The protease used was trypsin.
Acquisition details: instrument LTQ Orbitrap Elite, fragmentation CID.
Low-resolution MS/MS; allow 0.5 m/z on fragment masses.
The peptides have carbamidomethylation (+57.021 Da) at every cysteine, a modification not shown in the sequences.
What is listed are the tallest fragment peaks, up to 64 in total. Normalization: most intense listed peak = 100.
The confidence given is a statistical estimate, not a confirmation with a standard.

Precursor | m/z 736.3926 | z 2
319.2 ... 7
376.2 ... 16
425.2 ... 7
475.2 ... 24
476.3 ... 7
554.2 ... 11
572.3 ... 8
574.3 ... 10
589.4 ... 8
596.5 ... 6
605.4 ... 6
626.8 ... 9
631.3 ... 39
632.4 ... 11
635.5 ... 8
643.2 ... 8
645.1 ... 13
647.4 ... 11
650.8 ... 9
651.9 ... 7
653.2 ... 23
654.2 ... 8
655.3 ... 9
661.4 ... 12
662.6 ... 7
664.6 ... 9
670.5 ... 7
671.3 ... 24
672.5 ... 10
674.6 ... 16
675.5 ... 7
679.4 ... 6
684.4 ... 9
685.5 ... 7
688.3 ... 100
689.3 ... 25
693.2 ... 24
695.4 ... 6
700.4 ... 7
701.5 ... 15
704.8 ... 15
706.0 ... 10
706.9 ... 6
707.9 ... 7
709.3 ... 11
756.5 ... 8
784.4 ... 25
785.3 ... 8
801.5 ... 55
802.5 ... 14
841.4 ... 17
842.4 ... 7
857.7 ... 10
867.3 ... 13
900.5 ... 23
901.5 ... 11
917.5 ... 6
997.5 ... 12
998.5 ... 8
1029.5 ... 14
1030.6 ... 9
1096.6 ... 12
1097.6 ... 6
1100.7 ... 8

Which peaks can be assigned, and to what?
319.2 y3+, 376.2 y4+, 475.2 y5+, 574.3 y6+, 631.3 y7+, 688.3 y8+, 801.5 y9+, 900.5 y10+, 1029.5 y11+, 1100.7 y12+, 572.3 b5+, 671.3 b6+, 784.4 b7+, 841.4 b8+, 997.5 b10+, 1096.6 b11+, 670.5 y8-H2O+, 425.2 b4-H2O+, 554.2 b5-H2O+, 643.2 a6+, 756.5 a7+, 476.3 y5+ isotope, 632.4 y7+ isotope, 672.5 b6+ isotope, 689.3 y8+ isotope, 785.3 b7+ isotope, 802.5 y9+ isotope, 842.4 b8+ isotope, 901.5 y10+ isotope, 998.5 b10+ isotope, 1030.6 y11+ isotope, 1097.6 b11+ isotope

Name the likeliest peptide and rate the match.
EELAEVLGGVVGGSR [99%]

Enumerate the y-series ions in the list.
y3, y4, y5, y6, y7, y8, y9, y10, y11 and y12.